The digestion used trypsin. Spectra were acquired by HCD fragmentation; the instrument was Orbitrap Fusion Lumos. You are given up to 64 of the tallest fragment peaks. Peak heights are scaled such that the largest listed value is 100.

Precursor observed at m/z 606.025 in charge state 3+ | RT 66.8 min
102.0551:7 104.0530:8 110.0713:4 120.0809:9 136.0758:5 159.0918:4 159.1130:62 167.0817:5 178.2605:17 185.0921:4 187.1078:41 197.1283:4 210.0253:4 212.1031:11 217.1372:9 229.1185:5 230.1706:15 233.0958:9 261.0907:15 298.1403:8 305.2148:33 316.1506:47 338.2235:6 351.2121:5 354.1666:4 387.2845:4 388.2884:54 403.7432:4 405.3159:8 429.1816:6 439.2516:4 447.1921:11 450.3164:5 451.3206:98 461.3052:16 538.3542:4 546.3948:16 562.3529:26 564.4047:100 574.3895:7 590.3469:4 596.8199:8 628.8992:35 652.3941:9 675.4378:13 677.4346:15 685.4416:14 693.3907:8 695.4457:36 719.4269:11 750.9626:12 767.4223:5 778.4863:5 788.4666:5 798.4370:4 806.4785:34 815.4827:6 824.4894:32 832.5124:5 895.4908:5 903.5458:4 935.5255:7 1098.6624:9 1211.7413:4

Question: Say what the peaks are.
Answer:
564.4047 → y2
451.3206 → y1
159.1130 → a2
316.1506 → b3
187.1078 → b2
695.4457 → y3
628.8992 → y5²⁺
806.4785 → y4-H2O
305.2148 → intact tag
824.4894 → y4
562.3529 → int(K(tmtpro)E)
546.3948 → y2-H2O
677.4346 → y3-H2O
261.0907 → int(EM)
685.4416 → y6²⁺
675.4378 → int(LK(tmtpro)E)
750.9626 → y7²⁺
447.1921 → b4
233.0958 → int(EM-CO)
693.3907 → int(K(tmtpro)EM)
298.1403 → b3-H2O
104.0530 → imm(M)
102.0551 → imm(E)
429.1816 → b4-H2O
815.4827 → y8²⁺
229.1185 → int(VE)
403.7432 → y4-H2O²⁺

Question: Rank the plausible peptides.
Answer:
  SVEMLK(tmtpro)EMIK(tmtpro)	almost certain

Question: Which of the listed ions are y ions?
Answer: y1, y2, y3, y4, y5, y6, y7 and y8.

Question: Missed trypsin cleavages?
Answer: Missed sites: 1, after K6.